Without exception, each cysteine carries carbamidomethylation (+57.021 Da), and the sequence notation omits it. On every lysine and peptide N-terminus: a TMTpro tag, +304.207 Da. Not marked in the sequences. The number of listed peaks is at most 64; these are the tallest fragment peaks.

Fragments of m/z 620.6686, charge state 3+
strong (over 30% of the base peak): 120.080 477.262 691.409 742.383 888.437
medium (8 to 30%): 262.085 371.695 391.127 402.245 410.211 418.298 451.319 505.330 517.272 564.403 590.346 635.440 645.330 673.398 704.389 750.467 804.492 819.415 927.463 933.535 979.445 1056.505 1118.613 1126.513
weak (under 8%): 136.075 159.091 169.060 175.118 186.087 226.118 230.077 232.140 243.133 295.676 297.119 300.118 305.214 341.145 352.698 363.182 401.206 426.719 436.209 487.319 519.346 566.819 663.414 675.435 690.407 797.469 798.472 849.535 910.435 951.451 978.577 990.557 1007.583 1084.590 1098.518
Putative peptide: ISWLEGQPQDAVGR, probability 99%
Elemental formula: C76[13C]7H131N21[15N]2O25
Matched intensity: 51%
Backbone bonds with an ion: 12 of 13
Protein: DnaJ homolog subfamily C member 17 (DNAJC17, Q9NVM6)
Location: 244-257
Neutral mass: 1858.984 Da
Residues the ladder does not order: A11-V12
What each peak is: {"W immonium": 159.091, "y1": 175.118, "internal GQ": 186.087, "internal QP": 226.118, "y2": 232.140, "internal LE": 243.133, "cleaved tag": 305.214, "internal PQD": 341.145, "y7-17^2": 363.182, "y7^2": 371.695, "y4": 402.245, "b1": 418.298, "y8-18^2": 426.719, "b2-18": 487.319, "b2": 505.330, "y5": 517.272, "y6": 645.330, "a3": 663.414, "b3-18": 673.398, "b3": 691.409, "y7": 742.383, "b4": 804.492, "y9-17": 910.435, "y9": 927.463, "b5": 933.535, "b6": 990.557, "y10": 1056.505, "b7": 1118.613}

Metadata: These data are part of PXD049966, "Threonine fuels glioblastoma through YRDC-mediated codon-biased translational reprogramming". Sample organism: Homo sapiens. The sample: strain: GSC456; material: glioblastoma stem cells; health: glioblastoma; fraction: 04. Digestion enzyme: trypsin. Setup: Orbitrap Fusion Lumos, HCD.